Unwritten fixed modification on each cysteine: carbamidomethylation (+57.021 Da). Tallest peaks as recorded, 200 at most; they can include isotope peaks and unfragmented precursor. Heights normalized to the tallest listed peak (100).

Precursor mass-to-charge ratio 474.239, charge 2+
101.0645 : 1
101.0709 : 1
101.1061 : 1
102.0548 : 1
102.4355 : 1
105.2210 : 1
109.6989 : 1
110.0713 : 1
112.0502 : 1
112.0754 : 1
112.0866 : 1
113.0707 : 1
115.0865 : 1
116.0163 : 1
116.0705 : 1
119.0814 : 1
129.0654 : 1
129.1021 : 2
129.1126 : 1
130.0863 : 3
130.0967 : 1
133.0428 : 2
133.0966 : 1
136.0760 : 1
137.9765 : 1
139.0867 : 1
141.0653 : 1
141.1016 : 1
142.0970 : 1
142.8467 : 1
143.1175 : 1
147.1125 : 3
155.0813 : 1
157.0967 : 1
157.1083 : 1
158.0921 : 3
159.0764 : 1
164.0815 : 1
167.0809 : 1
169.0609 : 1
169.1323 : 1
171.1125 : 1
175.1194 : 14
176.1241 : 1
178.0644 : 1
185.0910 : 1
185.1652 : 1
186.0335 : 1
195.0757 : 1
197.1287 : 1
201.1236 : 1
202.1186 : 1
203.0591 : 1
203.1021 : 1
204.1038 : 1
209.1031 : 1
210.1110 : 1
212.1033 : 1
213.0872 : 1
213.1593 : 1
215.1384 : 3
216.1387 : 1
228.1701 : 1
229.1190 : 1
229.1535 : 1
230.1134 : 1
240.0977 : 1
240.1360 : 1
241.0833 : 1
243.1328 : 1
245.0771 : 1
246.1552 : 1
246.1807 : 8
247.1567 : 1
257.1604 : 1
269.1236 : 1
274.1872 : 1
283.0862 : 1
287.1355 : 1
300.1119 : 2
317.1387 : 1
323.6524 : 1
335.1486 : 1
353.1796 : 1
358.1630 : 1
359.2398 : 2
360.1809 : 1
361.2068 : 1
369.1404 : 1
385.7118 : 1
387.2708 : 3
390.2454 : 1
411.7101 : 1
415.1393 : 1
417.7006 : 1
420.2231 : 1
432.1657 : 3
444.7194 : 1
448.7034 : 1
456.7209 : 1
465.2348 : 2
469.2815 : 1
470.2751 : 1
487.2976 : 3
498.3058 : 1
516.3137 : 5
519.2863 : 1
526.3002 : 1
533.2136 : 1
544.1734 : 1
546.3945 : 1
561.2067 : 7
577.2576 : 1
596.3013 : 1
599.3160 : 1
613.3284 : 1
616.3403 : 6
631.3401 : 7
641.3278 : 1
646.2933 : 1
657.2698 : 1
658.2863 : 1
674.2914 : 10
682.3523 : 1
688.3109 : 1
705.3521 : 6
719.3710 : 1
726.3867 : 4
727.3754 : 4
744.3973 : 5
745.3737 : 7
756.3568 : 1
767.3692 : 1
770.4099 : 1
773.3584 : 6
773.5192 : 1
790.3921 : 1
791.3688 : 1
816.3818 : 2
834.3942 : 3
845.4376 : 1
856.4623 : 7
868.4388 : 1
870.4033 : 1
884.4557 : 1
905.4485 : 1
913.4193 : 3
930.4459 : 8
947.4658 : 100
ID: CRDELVR
Chance of being right: 0.99
Intensity explained: 59% | Measured neutral mass: 946.463 Da | Residues the ladder does not order: C1-R2
Identified fragments:
102.0548	imm. E
112.0866	imm. R-NH3
129.1126	imm. R
133.0428	a1+
157.1083	y1-H2O+
158.0921	y1-NH3+
175.1194	y1+
176.1241	y1+ M+1
257.1604	y2-NH3+
274.1872	y2+
300.1119	b2-NH3+
317.1387	b2+
358.1630	int. DEL
385.7118	y6-NH3++
387.2708	y3+
415.1393	b3-NH3+
432.1657	b3+
465.2348	prec-H2O++
498.3058	y4-H2O+
516.3137	y4+
533.2136	a4+
561.2067	b4+
613.3284	y5-H2O+
631.3401	y5+
646.2933	a5+
657.2698	b5-NH3+
674.2914	b5+
770.4099	y6-NH3+
773.3584	b6+
947.4658	prec+

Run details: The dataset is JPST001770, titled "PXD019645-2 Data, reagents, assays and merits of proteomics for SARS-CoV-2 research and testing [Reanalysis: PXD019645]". Peptides were generated by digestion with trypsin. Mass spectrometer used: Orbitrap Fusion Lumos.